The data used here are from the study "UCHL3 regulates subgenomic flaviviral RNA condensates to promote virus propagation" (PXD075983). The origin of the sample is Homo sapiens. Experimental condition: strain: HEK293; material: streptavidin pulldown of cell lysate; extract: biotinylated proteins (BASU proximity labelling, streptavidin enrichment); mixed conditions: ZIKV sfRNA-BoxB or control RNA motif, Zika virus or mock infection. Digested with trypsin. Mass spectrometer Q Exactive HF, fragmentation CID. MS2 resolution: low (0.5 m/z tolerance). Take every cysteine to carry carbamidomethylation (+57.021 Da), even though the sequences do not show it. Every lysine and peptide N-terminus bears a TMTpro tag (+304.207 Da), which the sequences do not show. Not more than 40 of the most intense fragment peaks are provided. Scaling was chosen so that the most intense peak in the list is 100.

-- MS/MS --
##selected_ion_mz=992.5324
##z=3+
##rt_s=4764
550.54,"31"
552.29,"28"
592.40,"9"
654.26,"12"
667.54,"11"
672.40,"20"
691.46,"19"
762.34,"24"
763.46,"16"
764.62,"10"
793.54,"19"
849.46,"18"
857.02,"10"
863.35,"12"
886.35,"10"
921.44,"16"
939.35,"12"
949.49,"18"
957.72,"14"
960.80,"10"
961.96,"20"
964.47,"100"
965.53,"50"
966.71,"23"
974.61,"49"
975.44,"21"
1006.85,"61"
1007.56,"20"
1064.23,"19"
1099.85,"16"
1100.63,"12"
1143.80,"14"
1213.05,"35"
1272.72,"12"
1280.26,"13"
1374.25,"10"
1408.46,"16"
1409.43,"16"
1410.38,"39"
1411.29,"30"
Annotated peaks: y2 +TK = 552.29, y3 +D = 667.54, y4 +K = 1099.85, y4++ = 550.54, y13++ = 857.02, y15++ +AG = 921.44, y16++ +G = 949.49, y18++ +GG = 1006.85, y19++ +N(deam) = 1064.23, b3 +LSS = 592.40, b4 +V = 691.46, b5 +A = 762.34, b6 +S = 849.46, b7 +N(deam) = 964.47, b21++ = 939.35, b23++ +KD = 1213.05, b7 13C = 965.53
Putative peptide: LSSVASN(deam)GGGAGGAGGGAAGDKDTK
How sure: 65%
Observed mass: 2974.575 Da